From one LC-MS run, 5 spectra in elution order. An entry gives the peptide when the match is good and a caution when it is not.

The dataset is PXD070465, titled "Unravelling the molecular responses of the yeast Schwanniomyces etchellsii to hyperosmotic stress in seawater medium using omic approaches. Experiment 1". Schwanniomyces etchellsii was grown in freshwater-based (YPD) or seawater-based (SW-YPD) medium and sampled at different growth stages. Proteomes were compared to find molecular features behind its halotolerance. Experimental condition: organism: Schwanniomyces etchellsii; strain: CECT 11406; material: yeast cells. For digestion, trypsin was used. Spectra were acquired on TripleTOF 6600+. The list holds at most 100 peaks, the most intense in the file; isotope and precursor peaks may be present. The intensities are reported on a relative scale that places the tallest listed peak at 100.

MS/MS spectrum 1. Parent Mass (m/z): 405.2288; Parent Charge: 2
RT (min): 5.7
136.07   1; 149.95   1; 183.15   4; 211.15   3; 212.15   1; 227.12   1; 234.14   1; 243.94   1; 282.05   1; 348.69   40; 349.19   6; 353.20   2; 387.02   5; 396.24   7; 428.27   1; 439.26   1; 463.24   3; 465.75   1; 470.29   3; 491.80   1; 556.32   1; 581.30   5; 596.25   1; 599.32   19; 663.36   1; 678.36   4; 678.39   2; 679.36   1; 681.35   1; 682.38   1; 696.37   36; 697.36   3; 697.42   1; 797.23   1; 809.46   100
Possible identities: {"LPDHLSK": "60%", "none of these": "40%"}
Annotation: [(809.46, "p"), (348.69, "y6 2+"), (696.37, "y6"), (599.32, "y5"), (349.19, "y6 2+ isotope"), (581.30, "y5-H2O"), (183.15, "a2"), (678.36, "y6-H2O"), (211.15, "b2"), (663.36, "b6"), (679.36, "y6-H2O isotope")]

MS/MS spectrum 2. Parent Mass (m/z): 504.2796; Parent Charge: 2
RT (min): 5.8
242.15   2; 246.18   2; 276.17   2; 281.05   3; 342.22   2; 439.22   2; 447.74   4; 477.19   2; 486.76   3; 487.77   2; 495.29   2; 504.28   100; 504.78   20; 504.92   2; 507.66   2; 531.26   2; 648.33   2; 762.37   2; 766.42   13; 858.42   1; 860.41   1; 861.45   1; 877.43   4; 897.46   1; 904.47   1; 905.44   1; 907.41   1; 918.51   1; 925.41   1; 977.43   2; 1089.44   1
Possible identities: {"LQDKYNVK": "80%", "none of these": "20%"}
Annotation: [(504.28, "p 2+"), (504.78, "p 2+ isotope"), (766.42, "y6"), (447.74, "y7 2+"), (877.43, "y7-NH3"), (242.15, "b2"), (246.18, "y2"), (439.22, "y7-NH3 2+"), (648.33, "b5"), (762.37, "b6"), (861.45, "b7")]

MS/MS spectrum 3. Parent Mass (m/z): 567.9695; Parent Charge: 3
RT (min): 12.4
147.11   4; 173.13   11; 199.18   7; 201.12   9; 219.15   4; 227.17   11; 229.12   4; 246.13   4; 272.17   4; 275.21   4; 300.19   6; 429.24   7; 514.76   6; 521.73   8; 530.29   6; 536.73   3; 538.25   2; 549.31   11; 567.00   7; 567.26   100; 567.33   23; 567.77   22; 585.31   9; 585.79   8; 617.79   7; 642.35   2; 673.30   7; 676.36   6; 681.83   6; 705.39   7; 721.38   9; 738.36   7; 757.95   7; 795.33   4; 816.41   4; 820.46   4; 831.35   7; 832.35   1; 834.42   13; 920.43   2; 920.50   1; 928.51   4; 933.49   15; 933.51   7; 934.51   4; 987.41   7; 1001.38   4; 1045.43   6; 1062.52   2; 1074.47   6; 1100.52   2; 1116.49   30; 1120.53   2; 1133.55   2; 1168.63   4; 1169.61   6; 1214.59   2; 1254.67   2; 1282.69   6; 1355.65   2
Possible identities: not identified

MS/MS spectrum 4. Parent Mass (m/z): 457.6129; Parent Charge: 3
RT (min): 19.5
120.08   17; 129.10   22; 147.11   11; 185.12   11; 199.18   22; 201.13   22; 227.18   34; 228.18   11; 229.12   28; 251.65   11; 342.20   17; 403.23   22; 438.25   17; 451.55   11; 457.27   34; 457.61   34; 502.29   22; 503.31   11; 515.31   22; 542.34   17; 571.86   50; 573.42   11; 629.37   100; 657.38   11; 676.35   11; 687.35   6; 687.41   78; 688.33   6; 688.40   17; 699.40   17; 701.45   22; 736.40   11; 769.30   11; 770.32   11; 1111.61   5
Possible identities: {"IDLAEKQSLLLK": "90%"}
PTMs: none
Precursor error: -0.9 ppm
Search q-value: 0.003
Annotation: [(629.37, "y11 2+"), (571.86, "y10 2+"), (457.27, "KQSL internal"), (229.12, "b2"), (129.10, "y1-H2O"), (201.13, "a2"), (515.31, "y9 2+"), (701.45, "y6"), (342.20, "b3"), (147.11, "y1"), (1111.61, "b10")]

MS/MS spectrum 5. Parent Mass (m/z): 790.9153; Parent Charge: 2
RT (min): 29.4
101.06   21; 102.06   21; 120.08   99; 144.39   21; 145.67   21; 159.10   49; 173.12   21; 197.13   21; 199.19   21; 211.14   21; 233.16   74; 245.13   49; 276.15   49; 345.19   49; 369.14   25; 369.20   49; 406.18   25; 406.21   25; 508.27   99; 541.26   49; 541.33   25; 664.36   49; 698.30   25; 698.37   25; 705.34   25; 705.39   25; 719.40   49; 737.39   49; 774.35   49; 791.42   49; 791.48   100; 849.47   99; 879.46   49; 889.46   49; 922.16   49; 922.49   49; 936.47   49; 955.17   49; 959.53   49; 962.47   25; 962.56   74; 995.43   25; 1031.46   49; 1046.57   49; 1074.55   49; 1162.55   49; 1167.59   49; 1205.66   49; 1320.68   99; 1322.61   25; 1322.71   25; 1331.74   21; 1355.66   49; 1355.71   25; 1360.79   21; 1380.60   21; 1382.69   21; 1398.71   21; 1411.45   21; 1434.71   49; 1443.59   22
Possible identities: {"FLDNEILLDYPTK": "45%", "none of these": "55%"}
Annotation: [(120.08, "immonium F"), (508.27, "y4"), (849.47, "y7"), (1320.68, "y11"), (962.56, "y8"), (1205.66, "y10"), (1434.71, "b12"), (102.06, "immonium E")]